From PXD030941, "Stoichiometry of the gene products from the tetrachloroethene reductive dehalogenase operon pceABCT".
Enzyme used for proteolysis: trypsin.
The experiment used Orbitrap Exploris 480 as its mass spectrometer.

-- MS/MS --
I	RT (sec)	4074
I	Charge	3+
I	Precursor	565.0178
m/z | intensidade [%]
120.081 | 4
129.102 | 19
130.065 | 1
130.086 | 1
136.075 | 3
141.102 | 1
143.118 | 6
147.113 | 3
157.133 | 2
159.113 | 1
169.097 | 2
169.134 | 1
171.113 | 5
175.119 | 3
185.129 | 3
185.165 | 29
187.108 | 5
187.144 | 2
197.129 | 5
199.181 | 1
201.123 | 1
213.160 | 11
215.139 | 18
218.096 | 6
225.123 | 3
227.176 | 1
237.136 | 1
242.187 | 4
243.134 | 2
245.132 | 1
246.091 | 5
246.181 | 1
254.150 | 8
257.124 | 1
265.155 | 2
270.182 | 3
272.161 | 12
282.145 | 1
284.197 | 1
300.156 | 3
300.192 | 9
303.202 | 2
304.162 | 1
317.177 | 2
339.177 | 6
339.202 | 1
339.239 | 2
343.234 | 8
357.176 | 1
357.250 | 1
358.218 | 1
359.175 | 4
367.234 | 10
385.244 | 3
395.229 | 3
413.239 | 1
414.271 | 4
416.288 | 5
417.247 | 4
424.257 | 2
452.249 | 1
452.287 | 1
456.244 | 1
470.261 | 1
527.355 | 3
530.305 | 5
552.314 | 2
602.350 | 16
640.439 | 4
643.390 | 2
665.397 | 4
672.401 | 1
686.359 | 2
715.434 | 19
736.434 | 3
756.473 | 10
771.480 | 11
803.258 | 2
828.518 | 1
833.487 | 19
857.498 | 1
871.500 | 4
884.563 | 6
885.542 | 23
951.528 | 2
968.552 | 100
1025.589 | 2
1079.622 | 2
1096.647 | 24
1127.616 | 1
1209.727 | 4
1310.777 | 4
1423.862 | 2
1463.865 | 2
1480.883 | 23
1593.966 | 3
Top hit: VIGLTLKPDLLNQIR
Confidence: very high
Competing matches: nothing close
Modifications: none | Chemical formula: C77H137N21O21 | Monoisotopic mass: 1692.0298 Da | Bond coverage: 12 of 14 | Neutral mass: 1692.032 Da | Order not shown by the fragments: N12-I14
Explained peaks: y1 +R at 175.119, y4 +NQI at 530.305, y5 +L at 643.390, y6 +L at 756.473, y7 +D at 871.500, y8 +P at 968.552, y9 +K at 1096.647, y10 +L at 1209.727, y11 +T at 1310.777, y12 +L at 1423.862, y13 +G at 1480.883, y14 +I at 1593.966, b2 +VI at 213.160, b3 +G at 270.182, y8-17 at 951.528, y9-17 at 1079.622, y13-17 at 1463.865, a2 at 185.165, a3 at 242.187, int(IG-28) at 143.118, int(IG) at 171.113, int(LT-28) at 187.144, int(LT-18) at 197.129, int(LL-28) at 199.181, int(LT) at 215.139, int(LL) at 227.176, int(GLT-18) at 254.150, int(GLT) at 272.161, int(IGL) at 284.197, int(LKP) at 339.239, int(TLK) at 343.234, int(IGLT) at 385.244, int(DLLN) at 456.244
Probably co-isolated: EIGLIADLGVK (2+), giving y1 at 147.113, b2 at 243.134, y2 at 246.181, b3 at 300.156, y3 at 303.202, b4 at 413.239, y4 at 416.288, y6 at 602.350, y7 at 715.434, y8 at 828.518, y9 at 885.542